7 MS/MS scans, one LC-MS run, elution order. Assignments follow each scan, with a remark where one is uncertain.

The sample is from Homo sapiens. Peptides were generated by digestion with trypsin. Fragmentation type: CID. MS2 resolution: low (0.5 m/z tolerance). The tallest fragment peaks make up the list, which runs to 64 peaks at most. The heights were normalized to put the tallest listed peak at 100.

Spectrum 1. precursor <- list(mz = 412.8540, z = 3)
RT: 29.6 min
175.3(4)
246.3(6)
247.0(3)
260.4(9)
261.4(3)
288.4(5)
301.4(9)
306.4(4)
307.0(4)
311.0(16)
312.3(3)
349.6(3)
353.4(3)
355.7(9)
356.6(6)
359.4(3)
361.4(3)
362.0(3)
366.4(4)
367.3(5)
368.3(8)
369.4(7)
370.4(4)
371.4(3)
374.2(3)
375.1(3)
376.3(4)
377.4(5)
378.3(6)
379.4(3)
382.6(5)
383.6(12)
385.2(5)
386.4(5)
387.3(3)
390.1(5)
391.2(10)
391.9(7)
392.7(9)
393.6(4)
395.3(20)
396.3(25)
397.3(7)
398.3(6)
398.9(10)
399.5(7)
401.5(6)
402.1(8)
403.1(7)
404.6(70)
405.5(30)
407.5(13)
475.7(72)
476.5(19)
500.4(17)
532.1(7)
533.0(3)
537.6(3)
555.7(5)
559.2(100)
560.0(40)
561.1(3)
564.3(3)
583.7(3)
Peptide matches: {"C[+71.0371]IDVDEC[+57.0215]RR": 0.40}
Labelled peaks: [(311.0, "y4^2"), (368.3, "y5^2"), (475.7, "y7^2")]

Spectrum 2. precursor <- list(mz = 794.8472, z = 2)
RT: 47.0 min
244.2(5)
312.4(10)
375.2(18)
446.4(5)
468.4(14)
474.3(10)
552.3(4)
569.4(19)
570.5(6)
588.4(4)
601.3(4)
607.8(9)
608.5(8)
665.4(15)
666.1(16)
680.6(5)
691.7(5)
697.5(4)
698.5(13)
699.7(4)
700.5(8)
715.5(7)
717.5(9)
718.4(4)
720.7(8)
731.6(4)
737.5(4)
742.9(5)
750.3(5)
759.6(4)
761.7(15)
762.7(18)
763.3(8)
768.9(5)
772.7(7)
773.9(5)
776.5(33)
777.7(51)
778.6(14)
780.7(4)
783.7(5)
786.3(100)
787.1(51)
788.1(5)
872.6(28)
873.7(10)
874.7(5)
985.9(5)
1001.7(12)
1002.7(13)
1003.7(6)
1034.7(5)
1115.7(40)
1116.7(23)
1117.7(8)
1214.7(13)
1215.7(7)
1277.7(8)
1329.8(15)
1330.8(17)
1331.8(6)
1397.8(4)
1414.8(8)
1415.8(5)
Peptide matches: {"C[+57.0215]VDVNEC[+71.0371]ETGVHR": 0.75}
Labelled peaks: [(312.4, "y2"), (375.2, "b3"), (446.4, "a4"), (468.4, "y4"), (474.3, "b4"), (569.4, "y5"), (588.4, "b5"), (665.4, "y11^2"), (680.6, "y6-18"), (698.5, "y6"), (699.7, "y6 iso1"), (700.5, "b6-17"), (717.5, "b6"), (718.4, "b6 iso1"), (786.3, "prec-18^2"), (872.6, "y7"), (873.7, "y7 iso1"), (1001.7, "y8"), (1002.7, "b8-18"), (1003.7, "b8-18 iso1"), (1115.7, "y9"), (1116.7, "y9 iso1"), (1214.7, "y10"), (1215.7, "y10 iso1"), (1277.7, "b11"), (1329.8, "y11"), (1397.8, "b12-17"), (1414.8, "b12"), (1415.8, "b12 iso1")]

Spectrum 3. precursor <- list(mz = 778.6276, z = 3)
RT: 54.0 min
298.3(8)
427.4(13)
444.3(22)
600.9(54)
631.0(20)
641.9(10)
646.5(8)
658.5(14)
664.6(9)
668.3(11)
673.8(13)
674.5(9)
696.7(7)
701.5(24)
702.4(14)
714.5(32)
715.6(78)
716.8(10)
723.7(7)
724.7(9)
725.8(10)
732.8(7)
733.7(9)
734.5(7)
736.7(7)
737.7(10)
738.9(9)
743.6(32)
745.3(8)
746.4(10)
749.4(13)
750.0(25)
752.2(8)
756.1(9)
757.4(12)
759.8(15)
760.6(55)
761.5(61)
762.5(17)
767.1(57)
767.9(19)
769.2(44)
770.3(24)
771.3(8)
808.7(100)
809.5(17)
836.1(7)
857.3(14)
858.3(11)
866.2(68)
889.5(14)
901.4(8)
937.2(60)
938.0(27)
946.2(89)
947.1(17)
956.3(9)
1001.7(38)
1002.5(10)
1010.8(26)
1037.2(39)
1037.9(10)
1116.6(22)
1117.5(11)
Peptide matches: {"QWEC[+57.0215]DGENDC[+71.0371]HDQSDEAPK": 0.70}
Labelled peaks: [(444.3, "y4 or b3"), (600.9, "y10^2"), (658.5, "y11^2"), (715.6, "y12^2"), (723.7, "b11^2"), (757.4, "y7-17"), (808.7, "y14^2"), (866.2, "y15^2"), (889.5, "y8"), (946.2, "y16^2 or b15^2"), (1010.8, "y17^2 or b16^2")]

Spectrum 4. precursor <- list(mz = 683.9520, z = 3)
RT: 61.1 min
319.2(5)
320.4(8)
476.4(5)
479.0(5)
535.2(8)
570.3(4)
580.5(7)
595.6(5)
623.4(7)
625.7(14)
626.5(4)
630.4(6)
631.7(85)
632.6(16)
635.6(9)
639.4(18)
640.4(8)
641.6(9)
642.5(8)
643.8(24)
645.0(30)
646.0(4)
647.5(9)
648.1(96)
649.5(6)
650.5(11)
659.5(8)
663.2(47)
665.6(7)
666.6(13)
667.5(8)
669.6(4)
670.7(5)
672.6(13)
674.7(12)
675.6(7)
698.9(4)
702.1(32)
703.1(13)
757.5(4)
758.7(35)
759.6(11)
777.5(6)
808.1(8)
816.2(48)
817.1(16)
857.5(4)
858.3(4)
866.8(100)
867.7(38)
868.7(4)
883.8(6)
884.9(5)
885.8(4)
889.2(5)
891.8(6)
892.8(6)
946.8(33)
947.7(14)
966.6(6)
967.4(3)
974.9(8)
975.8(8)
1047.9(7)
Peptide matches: not identified

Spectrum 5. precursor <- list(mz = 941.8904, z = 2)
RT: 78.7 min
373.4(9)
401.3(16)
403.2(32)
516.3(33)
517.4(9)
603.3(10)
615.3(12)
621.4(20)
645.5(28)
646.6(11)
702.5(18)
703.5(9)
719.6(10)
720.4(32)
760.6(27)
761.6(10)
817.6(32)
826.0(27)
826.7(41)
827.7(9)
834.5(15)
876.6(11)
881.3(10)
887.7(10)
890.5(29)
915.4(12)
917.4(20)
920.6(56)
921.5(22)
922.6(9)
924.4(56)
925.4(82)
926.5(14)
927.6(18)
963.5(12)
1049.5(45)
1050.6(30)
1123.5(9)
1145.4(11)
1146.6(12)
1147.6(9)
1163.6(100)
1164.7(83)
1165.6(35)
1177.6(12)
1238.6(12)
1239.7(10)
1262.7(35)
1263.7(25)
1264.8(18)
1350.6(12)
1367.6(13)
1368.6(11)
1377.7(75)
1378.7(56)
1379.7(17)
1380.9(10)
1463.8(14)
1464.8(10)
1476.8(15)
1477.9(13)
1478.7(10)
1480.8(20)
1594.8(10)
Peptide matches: {"MTC[+71.0371]VDVNEC[+57.0215]DELNNR": 0.90}
Backbone bonds with an ion: 13 of 14; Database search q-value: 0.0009; Species: Homo sapiens
Labelled peaks: [(403.2, "y3"), (516.3, "y4"), (517.4, "y4 iso1"), (603.3, "b5-18"), (621.4, "b5"), (645.5, "y5"), (646.6, "y5 iso1"), (702.5, "b6-18"), (703.5, "b6-18 iso1"), (720.4, "b6"), (760.6, "y6"), (761.6, "y6 iso1"), (826.0, "y13^2"), (834.5, "b7"), (876.6, "y14^2"), (920.6, "y7"), (921.5, "y7 iso1"), (963.5, "b8"), (1049.5, "y8"), (1050.6, "y8 iso1"), (1123.5, "b9"), (1146.6, "y9-17"), (1147.6, "y9-17 iso1"), (1163.6, "y9"), (1164.7, "y9 iso1"), (1238.6, "b10"), (1239.7, "b10 iso1"), (1262.7, "y10"), (1263.7, "y10 iso1"), (1350.6, "b11-17"), (1367.6, "b11"), (1368.6, "b11 iso1"), (1377.7, "y11"), (1378.7, "y11 iso1"), (1463.8, "b12-17"), (1464.8, "b12-17 iso1"), (1476.8, "y12"), (1477.9, "y12 iso1"), (1480.8, "b12"), (1594.8, "b13")]

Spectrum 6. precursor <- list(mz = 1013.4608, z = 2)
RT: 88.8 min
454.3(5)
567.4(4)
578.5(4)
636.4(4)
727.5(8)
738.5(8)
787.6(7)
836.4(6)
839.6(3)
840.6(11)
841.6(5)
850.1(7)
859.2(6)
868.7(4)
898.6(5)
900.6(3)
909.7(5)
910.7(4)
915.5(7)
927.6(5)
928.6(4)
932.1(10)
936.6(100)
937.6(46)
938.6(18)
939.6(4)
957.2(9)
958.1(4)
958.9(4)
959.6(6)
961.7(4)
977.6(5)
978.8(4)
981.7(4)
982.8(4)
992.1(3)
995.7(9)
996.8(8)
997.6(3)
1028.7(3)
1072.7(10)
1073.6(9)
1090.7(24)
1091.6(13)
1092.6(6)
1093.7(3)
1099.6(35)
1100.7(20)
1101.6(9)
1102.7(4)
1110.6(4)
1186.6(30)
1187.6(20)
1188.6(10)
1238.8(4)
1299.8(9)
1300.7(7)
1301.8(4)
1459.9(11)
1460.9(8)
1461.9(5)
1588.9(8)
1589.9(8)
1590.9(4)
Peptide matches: {"LPVQEC[+57.0215]LSYPTC[+71.0371]TQC[+57.0215]R": 0.70}
Labelled peaks: [(567.4, "b5"), (727.5, "b6"), (738.5, "y5"), (839.6, "y6"), (840.6, "b7"), (841.6, "b7 iso1"), (909.7, "b8-18"), (927.6, "b8"), (936.6, "y7"), (937.6, "y7 iso1"), (957.2, "y15^2"), (1072.7, "b9-18"), (1090.7, "b9"), (1091.6, "b9 iso1"), (1099.6, "y8"), (1100.7, "y8 iso1"), (1186.6, "y9"), (1299.8, "y10"), (1300.7, "y10 iso1"), (1459.9, "y11"), (1460.9, "y11 iso1"), (1588.9, "y12"), (1589.9, "y12 iso1")]

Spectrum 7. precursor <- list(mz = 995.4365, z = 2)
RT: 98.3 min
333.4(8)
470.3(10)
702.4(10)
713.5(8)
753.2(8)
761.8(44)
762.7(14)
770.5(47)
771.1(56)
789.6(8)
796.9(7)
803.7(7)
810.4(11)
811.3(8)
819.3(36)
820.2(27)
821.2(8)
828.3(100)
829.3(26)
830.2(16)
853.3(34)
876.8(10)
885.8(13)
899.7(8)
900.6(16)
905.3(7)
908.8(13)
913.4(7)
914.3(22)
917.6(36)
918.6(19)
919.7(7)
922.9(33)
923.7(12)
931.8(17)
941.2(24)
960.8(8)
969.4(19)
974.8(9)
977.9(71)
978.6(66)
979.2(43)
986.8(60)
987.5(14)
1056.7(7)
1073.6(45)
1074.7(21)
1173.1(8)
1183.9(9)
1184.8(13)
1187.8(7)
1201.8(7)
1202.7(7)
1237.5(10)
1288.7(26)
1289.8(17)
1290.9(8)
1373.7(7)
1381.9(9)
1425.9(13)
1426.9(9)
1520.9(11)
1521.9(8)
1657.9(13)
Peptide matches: {"YGDN[+0.9840]NHSQGVNWFHWK": 0.75, "YGDNN[+0.9840]HSQGVNWFHWK": 0.20}
Localization is not certain.
Species: Homo sapiens
Labelled peaks under the best match: [(333.4, "y2"), (470.3, "y3"), (702.4, "b6"), (713.5, "y11^2"), (770.5, "y12^2"), (803.7, "y5"), (828.3, "y13^2"), (885.8, "y14^2"), (900.6, "y6-17"), (905.3, "y15-18^2"), (914.3, "y15^2"), (917.6, "y6"), (918.6, "y6 iso1"), (986.8, "prec-18^2"), (1073.6, "y8"), (1074.7, "y8 iso1"), (1187.8, "b11"), (1201.8, "y9"), (1288.7, "y10"), (1289.8, "y10 iso1"), (1373.7, "b12"), (1425.9, "y11"), (1426.9, "y11 iso1"), (1520.9, "b13"), (1657.9, "b14")]